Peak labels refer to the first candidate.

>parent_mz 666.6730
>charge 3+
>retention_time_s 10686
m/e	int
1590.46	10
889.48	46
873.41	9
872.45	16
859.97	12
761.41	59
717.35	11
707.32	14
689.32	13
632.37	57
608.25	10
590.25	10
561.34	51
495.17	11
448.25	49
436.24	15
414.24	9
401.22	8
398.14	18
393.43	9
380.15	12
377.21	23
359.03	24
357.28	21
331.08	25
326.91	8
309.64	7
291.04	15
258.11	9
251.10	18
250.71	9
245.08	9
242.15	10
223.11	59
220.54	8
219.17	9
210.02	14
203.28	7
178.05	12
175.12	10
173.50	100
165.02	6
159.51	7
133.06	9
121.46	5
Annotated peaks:
y1: 175.12
y3: 377.21
y4: 448.25
y5: 561.34
y6: 632.37
y7: 761.41
y8: 889.48
b2: 251.10
b3: 380.15
b4: 495.17
b5: 608.25
b6: 707.32
y8-NH3: 872.45
y8-H2O²⁺: 436.24
b5-H2O: 590.25
b6-H2O: 689.32
a2: 223.11
internal-LQ: 242.15
internal-ED: 245.08
internal-QE: 258.11
Peptide candidates:
  SYEDLVTSTLQEALATTR (99%)
Modifications: none
Monoisotopic mass: 1996.9953 Da
Precursor error: +0.9 ppm
Share of listed intensity explained: 57%
Bonds covered: 12 of 17
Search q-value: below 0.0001
Protein: E3 ubiquitin-protein ligase RNF213 (Rnf213, E9Q555)
Protein's organism: Mus musculus
Neutral mass: 1996.997 Da
Stretches of unproven order: S1-Y2, T7-L10

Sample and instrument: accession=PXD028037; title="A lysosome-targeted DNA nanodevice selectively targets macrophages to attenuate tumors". Origin (species): Mus musculus. Cleaved with trypsin. Spectra were acquired by HCD fragmentation; the instrument was Orbitrap Fusion Lumos.